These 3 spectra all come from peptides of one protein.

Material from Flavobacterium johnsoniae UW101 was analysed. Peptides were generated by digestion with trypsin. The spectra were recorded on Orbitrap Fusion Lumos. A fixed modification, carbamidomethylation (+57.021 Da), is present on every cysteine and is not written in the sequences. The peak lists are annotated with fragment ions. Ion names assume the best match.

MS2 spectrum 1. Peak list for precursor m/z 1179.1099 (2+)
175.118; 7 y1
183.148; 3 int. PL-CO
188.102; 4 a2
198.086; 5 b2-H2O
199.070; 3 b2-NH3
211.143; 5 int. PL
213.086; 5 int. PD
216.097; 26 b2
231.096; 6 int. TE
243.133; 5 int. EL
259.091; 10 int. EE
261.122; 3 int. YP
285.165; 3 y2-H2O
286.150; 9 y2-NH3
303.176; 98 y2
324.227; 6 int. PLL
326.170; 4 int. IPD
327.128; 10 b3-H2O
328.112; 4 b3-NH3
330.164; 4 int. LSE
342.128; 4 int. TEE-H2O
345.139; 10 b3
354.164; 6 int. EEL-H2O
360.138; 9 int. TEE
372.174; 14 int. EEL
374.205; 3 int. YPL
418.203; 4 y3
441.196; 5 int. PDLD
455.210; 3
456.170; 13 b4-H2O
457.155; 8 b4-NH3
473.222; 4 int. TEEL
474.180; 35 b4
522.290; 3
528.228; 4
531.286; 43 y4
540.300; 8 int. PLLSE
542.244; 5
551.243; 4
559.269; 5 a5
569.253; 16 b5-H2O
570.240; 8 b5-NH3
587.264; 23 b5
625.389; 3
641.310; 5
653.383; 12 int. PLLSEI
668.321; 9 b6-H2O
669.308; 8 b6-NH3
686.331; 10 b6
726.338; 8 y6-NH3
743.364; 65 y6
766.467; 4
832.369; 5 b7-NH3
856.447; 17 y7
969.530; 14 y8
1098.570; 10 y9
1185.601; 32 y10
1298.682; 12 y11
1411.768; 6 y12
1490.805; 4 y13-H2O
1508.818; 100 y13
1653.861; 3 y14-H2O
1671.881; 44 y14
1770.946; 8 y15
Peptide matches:
- NTEELVYPLLSEIIPDLDQR | 0.99

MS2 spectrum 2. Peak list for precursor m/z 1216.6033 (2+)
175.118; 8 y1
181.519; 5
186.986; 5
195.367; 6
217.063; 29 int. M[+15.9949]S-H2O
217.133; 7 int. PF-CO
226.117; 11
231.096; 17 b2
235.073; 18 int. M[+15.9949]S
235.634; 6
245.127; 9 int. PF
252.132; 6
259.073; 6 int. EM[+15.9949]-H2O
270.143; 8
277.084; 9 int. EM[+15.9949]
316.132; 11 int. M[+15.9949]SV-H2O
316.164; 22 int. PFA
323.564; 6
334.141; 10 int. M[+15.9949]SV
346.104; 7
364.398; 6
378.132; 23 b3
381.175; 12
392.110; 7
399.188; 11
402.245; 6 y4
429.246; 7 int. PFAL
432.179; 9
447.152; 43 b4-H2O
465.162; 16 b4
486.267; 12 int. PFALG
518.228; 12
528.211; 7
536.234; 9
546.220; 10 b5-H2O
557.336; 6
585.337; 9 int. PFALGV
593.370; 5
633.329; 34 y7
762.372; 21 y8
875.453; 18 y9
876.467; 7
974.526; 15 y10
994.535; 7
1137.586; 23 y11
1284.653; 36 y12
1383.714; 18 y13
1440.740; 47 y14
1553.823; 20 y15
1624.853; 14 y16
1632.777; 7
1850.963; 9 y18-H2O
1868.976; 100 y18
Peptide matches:
- TEM[+15.9949]SVPFALGVFYVIEGSSLGGR | 0.99

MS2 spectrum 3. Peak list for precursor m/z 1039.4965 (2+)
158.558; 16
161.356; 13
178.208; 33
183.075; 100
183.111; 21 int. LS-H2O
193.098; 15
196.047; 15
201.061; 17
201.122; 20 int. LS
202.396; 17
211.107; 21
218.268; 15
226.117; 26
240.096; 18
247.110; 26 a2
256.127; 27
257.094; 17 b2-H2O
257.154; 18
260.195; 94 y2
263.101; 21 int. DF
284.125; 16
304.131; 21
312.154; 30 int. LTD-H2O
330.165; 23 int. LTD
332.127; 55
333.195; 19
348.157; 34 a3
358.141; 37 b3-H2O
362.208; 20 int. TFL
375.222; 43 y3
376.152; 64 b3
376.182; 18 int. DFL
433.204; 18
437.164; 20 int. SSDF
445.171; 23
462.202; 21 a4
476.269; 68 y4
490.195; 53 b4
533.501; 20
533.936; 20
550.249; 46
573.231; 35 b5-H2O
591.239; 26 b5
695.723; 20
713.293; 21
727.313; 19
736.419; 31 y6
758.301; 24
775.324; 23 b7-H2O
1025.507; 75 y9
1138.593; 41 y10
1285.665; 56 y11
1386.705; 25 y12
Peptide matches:
- [+42.0106]-MTTNTTTFLSSDFLTDIK | 0.99

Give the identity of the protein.
Heme oxygenase (Fjoh_3937, A5FCX1).

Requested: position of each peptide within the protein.
MTTNTTTFLSSDFLTDIK (1-18), NTEELVYPLLSEIIPDLDQR (60-79), TEMSVPFALGVFYVIEGSSLGGR (106-128).

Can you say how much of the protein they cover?
Residues covered: 61; residues in the protein: 200; coverage: 30%.